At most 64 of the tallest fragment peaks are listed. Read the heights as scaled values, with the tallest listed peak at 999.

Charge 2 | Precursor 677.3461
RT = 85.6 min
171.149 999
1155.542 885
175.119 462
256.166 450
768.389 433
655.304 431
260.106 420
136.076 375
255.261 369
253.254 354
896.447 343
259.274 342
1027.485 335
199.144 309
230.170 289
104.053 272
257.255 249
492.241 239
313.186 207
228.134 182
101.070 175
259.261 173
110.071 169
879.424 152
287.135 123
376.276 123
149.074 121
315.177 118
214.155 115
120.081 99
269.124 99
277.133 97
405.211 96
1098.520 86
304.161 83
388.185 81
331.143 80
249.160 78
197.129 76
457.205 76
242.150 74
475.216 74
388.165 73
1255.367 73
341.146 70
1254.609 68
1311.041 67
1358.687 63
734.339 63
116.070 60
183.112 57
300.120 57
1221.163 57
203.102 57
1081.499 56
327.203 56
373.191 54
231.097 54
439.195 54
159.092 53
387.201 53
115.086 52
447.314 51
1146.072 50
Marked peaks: imm. Q = 101.070, imm. M = 104.053, imm. Y = 136.076, a2 = 171.149, y1 = 175.119, b2 = 199.144, int(TE-CO) = 203.102, int(QL-CO) = 214.155, int(VGA) = 228.134, int(TE) = 231.097, int(QL) = 242.150, b3 = 256.166, int(MQ) = 260.106, y2-NH3 = 287.135, y2 = 304.161, b4 = 327.203, int(AMQ) = 331.143, int(MQL) = 373.191, y3-H2O = 387.201, int(GAMQ) = 388.165, y3-NH3 = 388.185, y3 = 405.211, y4-NH3 = 475.216, y4 = 492.241, y5 = 655.304, y6 = 768.389, y7-NH3 = 879.424, y7 = 896.447, y8 = 1027.485, y9-NH3 = 1081.499, y9 = 1098.520, y10 = 1155.542, y11 = 1254.609
Candidate sequences:
#1 VVGAMQLYSTER (very high)
Modified residues: none
Elemental formula: C58H96N16O19S
Theoretical neutral mass: 1352.6758 Da
Bonds covered: 11 of 11
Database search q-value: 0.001
Protein: Clathrin heavy chain (MGAL_10B026917, A0A8B6GYC9)
Organism: Mytilus galloprovincialis
Neutral mass: 1352.678 Da
Residues whose order the peaks leave open: none

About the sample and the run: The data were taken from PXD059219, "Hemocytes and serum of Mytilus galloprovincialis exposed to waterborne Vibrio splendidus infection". The sample is from Mytilus galloprovincialis. Hemolymph pools centrifuged into hemocytes and serum; urea/thiourea/CHAPS lysis, acetone precipitation, TCEP/IAA, trypsin digestion; TMT-10plex labelling (5 control, 5 infected), high-pH reversed-phase fractionation into 8 fractions; nanoLC-MS/MS on LTQ-Orbitrap Elite. The sample: run type: fraction series; material: hemocytes; tmt mix: 5 control and 5 Vibrio splendidus infected pools; fraction: high pH fraction 3. Protein digestion was performed with trypsin. Spectrometer: LTQ Orbitrap Elite.